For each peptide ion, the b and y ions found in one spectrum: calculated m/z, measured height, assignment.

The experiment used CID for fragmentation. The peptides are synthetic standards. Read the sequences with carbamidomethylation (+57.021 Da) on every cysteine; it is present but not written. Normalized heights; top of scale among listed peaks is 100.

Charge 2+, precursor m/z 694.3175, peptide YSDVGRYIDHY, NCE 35
251.103 1 b2
319.140 17 y2
366.130 8 b3
421.196 11 b7(2+)
434.167 9 y3
462.222 1 y7(2+)
465.198 3 b4
511.756 51 y8(2+)
522.219 6 b5
535.251 1 b9(2+)
547.251 5 y4
569.270 12 y9(2+)
603.781 100 b10(2+)
612.786 65 y10(2+)
678.321 4 b6
710.314 3 y5
841.384 8 b7
866.416 2 y6
923.437 21 y7
954.468 26 b8
1022.505 5 y8
1069.495 60 b9
1137.532 4 y9
1206.554 3 b10
1224.564 2 y10

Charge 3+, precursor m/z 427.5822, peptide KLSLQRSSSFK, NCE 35
147.113 2 y1
165.113 1 b3(2+)
191.110 1 y3(2+)
234.626 1 y4(2+)
242.186 1 b2
278.142 1 y5(2+)
294.181 1 y2
329.218 1 b3
356.193 1 y6(2+)
363.735 1 b6(2+)
381.213 1 y3
407.251 1 b7(2+)
420.222 1 y7(2+)
442.302 1 b4
450.767 1 b8(2+)
468.245 1 y4
476.764 6 y8(2+)
494.283 2 b9(2+)
520.280 74 y9(2+)
555.277 1 y5
567.817 7 b10(2+)
570.361 1 b5
576.822 100 y10(2+)
711.378 1 y6
726.462 1 b6
813.494 1 b7
839.437 1 y7
900.526 1 b8
952.521 1 y8
987.558 1 b9
1039.553 1 y9

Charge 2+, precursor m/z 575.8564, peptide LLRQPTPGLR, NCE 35
175.119 2 y1
227.175 1 b2
272.166 1 y5(2+)
288.203 1 y2
304.698 1 b5(2+)
345.224 1 y3
355.221 1 b6(2+)
383.277 6 b3
403.748 1 b7(2+)
432.259 1 b8(2+)
442.277 4 y4
462.772 2 y8(2+)
488.801 2 b9(2+)
511.335 4 b4
519.314 1 y9(2+)
543.325 100 y5
608.388 1 b5
640.378 13 y6
709.436 6 b6
768.436 7 y7
806.488 1 b7
863.510 2 b8
924.537 1 y8
976.594 5 b9
1037.621 1 y9

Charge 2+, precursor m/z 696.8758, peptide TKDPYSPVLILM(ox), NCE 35
230.150 6 b2
279.137 45 y2
345.177 11 b3
346.666 1 b6(2+)
392.221 16 y3
395.193 7 b7(2+)
442.230 3 b4
444.727 1 b8(2+)
501.269 1 b9(2+)
505.305 15 y4
557.811 20 b10(2+)
604.374 7 y5
605.293 44 b5
614.353 38 b11(2+)
646.352 6 y11(2+)
701.427 2 y6
788.459 28 y7
789.378 13 b7
888.446 25 b8
951.522 4 y8
1001.530 36 b9
1048.575 20 y9
1114.614 100 b10
1163.602 26 y10
1227.698 44 b11
1291.697 1 y11

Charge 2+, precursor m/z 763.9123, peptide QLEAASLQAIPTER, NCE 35
242.150 1 b2
304.162 1 y2
371.193 1 b3
405.209 1 y3
442.230 1 b4
464.267 1 y8(2+)
502.262 100 y4
513.267 3 b5
543.301 1 y10(2+)
578.820 1 y11(2+)
600.299 2 b6
615.346 15 y5
643.341 5 y12(2+)
686.383 11 y6
713.383 5 b7
814.442 13 y7
841.441 5 b8
912.479 11 b9
927.526 5 y8
1014.558 9 y9
1025.563 45 b10
1085.595 3 y10
1122.615 1 b11
1156.632 3 y11
1223.663 1 b12
1285.675 3 y12
1352.706 1 b13
1398.759 1 y13

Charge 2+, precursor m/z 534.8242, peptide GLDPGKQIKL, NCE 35
171.113 4 b2
260.197 5 y2
284.658 1 b6(2+)
286.140 9 b3
315.221 1 y5(2+)
343.732 1 y6(2+)
348.687 1 b7(2+)
373.281 1 y3
383.193 3 b4
392.258 100 y7(2+)
405.229 1 b8(2+)
449.771 14 y8(2+)
469.277 2 b9(2+)
501.340 2 y4
506.314 1 y9(2+)
568.309 1 b6
629.434 1 y5
686.456 3 y6
696.367 2 b7
783.509 24 y7
809.452 16 b8
898.536 3 y8
937.547 1 b9

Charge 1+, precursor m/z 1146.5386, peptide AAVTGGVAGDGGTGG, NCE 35
343.198 1 b4
400.219 2 b5
457.241 9 b6
463.178 6 y6
520.200 43 y7
556.309 20 b7
591.237 87 y8
627.346 56 b8
684.367 52 b9
690.305 10 y9
747.327 24 y10
799.394 79 b10
804.348 51 y11
856.416 45 b11
905.396 81 y12
913.437 25 b12
1004.464 38 y13
1014.485 100 b13
1071.506 48 b14
1075.501 1 y14